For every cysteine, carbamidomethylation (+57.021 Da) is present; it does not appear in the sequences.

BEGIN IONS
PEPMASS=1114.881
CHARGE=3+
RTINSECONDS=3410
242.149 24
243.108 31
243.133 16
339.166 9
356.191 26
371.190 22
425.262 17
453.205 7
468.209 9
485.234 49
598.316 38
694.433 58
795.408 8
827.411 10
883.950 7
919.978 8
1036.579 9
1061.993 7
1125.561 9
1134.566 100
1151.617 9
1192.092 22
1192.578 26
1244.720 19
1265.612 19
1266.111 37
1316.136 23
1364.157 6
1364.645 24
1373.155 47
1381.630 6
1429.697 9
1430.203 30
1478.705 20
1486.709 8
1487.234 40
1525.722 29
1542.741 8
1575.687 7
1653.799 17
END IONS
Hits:
#1 [Acetyl]-SIQNLNTFDPFADAIKGSDDDVQDGLVHIR: 99%
Measured neutral mass: 3341.621 Da
Residues the ladder does not order: S1-I2, P10-A14, G17-D20, V22-D24, G25-V27, H28-R30
Fragment ions: y21++ 1134.566; y6 694.433; b4 485.234; y25++ 1373.155; b5 598.316; y23++ iso1 1266.111; int(QN) 243.108; y26++ iso1 1430.203; y14 1525.722; int(IQN) 356.191; int(IQ) 242.149; y12-NH3 1364.645; y24++ 1316.136; y22++ 1192.092; b3 371.190; y23++ 1265.612; y3 425.262; y15 1653.799; b2 243.133; y15++ 827.411; y26++ 1429.697; y9 1036.579; b4-NH3 468.209; y10 1151.617; y21-H2O++ 1125.561; y27++ 1486.709; b7-H2O 795.408; y16++ 883.950; y25-H2O++ 1364.157

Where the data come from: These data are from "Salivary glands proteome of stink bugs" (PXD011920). Experimental condition: material: salivary glands (mature females); extract: soluble protein, trypsin digest. Cleaved with trypsin. Source instrument: Q Exactive Plus.